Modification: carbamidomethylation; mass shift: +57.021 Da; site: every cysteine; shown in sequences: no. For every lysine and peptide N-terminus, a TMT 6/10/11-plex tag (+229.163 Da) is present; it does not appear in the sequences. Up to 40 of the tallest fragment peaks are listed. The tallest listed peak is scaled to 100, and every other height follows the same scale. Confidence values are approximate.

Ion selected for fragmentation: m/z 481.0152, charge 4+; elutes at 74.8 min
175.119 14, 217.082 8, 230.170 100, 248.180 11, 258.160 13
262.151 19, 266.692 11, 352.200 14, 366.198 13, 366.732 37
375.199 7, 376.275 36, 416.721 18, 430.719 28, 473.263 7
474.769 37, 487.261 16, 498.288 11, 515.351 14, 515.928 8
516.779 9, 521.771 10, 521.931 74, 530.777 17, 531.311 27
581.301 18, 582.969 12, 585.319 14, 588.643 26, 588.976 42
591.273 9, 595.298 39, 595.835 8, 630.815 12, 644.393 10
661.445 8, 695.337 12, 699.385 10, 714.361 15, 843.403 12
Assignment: ERSEELSEAERK [0.99]
Elemental formula: C74[13C]8H139N21[15N]2O29; Backbone bonds with an ion: 9 of 11; Order not shown by the fragments: E1-R2, S3-E4
Annotated peaks:
217.082,int. SE
230.170,whole tag
258.160,b2++
266.692,y2++
366.198,b4++
366.732,y4++
376.275,y1
430.719,b5++
474.769,y6++
487.261,b6++
498.288,b2-NH3
515.351,y2-NH3
515.928,b11+++
521.771,b7-H2O++
530.777,b7++
531.311,y7++
585.319,b3-NH3
595.298,b8++
595.835,y8++
630.815,b9++
644.393,y3-NH3
695.337,b10++
714.361,b4-NH3
843.403,b5-NH3

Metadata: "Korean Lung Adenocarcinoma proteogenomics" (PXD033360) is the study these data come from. Organism: Homo sapiens. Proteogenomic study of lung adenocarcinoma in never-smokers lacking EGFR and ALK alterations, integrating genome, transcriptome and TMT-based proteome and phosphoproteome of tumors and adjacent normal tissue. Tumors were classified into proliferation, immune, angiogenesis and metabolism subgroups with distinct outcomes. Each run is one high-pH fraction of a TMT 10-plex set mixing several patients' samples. Recorded for this sample: material: lung tissue; clinical group: never-smoker lung adenocarcinoma without EGFR or ALK alteration; extract: tryptic peptides, high-pH reversed-phase fraction, global proteome; fraction: 6. Protease for the digest: trypsin. Note that the data were acquired on Q Exactive with HCD fragmentation.